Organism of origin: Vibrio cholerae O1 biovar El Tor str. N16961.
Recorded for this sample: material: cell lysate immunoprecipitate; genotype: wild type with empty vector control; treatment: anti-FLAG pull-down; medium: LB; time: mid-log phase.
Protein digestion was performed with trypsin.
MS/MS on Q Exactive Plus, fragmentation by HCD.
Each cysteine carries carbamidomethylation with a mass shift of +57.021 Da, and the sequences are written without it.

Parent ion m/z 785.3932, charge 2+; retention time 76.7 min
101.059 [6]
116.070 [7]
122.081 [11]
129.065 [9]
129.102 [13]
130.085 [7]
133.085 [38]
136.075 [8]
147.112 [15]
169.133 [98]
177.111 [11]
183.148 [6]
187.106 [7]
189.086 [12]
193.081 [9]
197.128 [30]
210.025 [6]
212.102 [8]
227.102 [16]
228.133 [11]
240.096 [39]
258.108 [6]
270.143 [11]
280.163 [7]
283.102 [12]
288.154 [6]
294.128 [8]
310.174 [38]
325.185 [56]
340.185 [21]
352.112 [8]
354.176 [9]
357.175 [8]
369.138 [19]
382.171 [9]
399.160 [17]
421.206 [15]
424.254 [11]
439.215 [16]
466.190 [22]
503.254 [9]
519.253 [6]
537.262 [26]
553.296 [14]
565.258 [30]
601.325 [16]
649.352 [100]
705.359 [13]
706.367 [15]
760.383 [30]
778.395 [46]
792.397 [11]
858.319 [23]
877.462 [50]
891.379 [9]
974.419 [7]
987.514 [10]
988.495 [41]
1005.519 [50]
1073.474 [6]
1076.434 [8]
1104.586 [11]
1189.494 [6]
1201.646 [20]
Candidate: [Gln->pyro-Glu]-QQEPVQVEPIEYK, 0.99
Modifications: cyclisation to pyroglutamate on the N-terminus
Calculated monoisotopic mass: 1568.7722 Da
Explained intensity: 74%
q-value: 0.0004
Source protein: Transcriptional activator HlyU (VC_A0562, Q9KM27)
Location: 13-25
Species: Vibrio cholerae
Residues whose order the peaks leave open: Q1-Q2, P9-I10
Interpreted peaks: 147.112 y(1), 310.174 y(2), 439.215 y(3), 649.352 y(5), 778.395 y(6), 877.462 y(7), 1005.519 y(8), 1104.586 y(9), 1201.646 y(10), 601.325 y(10)^2+, 240.096 b(2), 369.138 b(3), 466.190 b(4), 565.258 b(5), 129.102 y(1)-H2O, 130.085 y(1)-NH3, 421.206 y(3)-H2O, 760.383 y(6)-H2O, 987.514 y(8)-H2O, 988.495 y(8)-NH3, 352.112 b(3)-NH3, 212.102 a(2), 537.262 a(5), 169.133 internal PV-CO, 197.128 internal PV, 227.102 internal EP, 228.133 internal VQ, 258.108 internal QE, 325.185 internal PVQ, 340.185 internal EPI, 357.175 internal QVE, 424.254 internal PVQV, 553.296 internal PVQVE, 136.075 imm(Y)